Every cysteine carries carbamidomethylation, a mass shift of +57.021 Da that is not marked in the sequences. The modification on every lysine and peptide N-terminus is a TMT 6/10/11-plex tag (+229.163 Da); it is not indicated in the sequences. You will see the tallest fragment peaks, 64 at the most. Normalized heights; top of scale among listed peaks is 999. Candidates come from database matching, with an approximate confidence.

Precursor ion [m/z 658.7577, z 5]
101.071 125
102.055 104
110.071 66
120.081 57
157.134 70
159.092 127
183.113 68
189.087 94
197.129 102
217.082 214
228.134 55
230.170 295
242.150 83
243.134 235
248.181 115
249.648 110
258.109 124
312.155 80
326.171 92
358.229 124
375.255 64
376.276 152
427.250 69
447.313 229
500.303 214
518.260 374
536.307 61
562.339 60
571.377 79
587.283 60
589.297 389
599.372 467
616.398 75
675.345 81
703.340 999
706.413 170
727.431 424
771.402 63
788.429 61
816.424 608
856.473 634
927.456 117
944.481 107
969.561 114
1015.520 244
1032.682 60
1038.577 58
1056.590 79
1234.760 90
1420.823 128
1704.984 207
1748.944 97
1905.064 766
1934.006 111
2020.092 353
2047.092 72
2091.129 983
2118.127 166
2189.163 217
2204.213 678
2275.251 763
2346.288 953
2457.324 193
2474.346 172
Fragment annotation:
376.276,y1
447.313,y2
562.339,y3
1032.682,y5
1234.760,y7
1420.823,y9
1704.984,y11
1905.064,y13
2020.092,y14
2091.129,y15
2204.213,y16
2275.251,y17
2346.288,y18
2474.346,y19
358.229,b1
518.260,b2
589.297,b3
703.340,b4
816.424,b5
944.481,b6
1015.520,b7
2457.324,y19-NH3
927.456,b6-NH3
675.345,a4
788.429,a5
228.134,internal-NL
242.150,internal-LQ
258.109,internal-EQ
101.071,immonium Q
102.055,immonium E
230.170,whole tag
Matches: {"QCANLQAAIADAEQRGEMALKDAK": "near certain"}
Modified residues: only the fixed ones
Elemental formula: C130[13C]12H240N37[15N]3O44S2
Error: -0.2 ppm
Measured neutral mass: 3288.752 Da

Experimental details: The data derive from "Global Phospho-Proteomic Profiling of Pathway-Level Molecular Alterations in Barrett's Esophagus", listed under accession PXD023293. Source species: Homo sapiens. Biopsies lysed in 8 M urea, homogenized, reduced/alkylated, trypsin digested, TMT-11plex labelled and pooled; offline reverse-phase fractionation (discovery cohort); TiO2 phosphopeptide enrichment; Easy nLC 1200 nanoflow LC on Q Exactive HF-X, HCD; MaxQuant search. Conditions of this sample: material: esophageal biopsy; multiplexed: Barrett's esophagus, paired adjacent normal and non-Barrett's control biopsies. Cleaved with trypsin. Instrument = Q Exactive HF-X. Fragments with a clear isotope pattern were recalculated as singly charged ions.